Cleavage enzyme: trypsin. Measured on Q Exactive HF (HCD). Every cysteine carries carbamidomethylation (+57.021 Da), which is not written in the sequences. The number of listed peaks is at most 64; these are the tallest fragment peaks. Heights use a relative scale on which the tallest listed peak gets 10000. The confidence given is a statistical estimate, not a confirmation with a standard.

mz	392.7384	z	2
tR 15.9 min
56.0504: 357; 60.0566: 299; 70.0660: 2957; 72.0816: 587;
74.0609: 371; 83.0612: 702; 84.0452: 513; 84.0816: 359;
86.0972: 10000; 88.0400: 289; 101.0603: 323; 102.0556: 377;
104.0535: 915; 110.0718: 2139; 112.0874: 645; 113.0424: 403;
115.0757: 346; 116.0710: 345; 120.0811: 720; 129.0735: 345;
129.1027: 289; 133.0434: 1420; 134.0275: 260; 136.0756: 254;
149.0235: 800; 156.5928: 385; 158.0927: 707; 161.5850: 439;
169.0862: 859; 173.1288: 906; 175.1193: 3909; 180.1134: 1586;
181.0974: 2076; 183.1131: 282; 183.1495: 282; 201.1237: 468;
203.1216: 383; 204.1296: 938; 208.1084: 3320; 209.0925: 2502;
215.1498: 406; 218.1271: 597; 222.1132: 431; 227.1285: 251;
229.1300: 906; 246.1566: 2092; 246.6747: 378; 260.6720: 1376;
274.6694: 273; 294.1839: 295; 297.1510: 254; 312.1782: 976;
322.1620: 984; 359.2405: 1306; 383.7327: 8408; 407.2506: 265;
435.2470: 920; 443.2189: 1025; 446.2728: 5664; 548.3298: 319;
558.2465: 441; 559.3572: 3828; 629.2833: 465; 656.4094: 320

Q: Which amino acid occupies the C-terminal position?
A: R, arginine.

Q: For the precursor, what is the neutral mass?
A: 783.462 Da = 2 × (m/z − 1.00728).

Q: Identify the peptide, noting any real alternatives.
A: {"QPISIAR": "99%"}

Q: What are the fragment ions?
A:
| m/z | ion |
|---|---|
| 175.1193 | y1 |
| 246.1566 | y2 |
| 359.2405 | y3 |
| 446.2728 | y4 |
| 559.3572 | y5 |
| 656.4094 | y6 |
| 158.0927 | y1-NH3 |
| 229.1300 | y2-NH3 |
| 208.1084 | b2-H2O |
| 209.0925 | b2-NH3 |
| 383.7327 | parent-H2O++ |
| 173.1288 | int. IS-CO |
| 183.1131 | int. IS-H2O |
| 201.1237 | int. IS |
| 70.0660 | immonium P |
| 84.0452 | immonium Q-NH3 |
| 86.0972 | immonium L/I |
| 112.0874 | immonium R-NH3 |

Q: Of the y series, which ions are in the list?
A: y1, y2, y3, y4, y5 and y6.

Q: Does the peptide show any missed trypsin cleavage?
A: Zero.

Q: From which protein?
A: Acetylornithine aminotransferase (argD, A0A0S4KP51), residues 21 to 27.

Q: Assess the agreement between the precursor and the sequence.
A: Theoretical m/z = 392.7374, thus error = +2.5 ppm.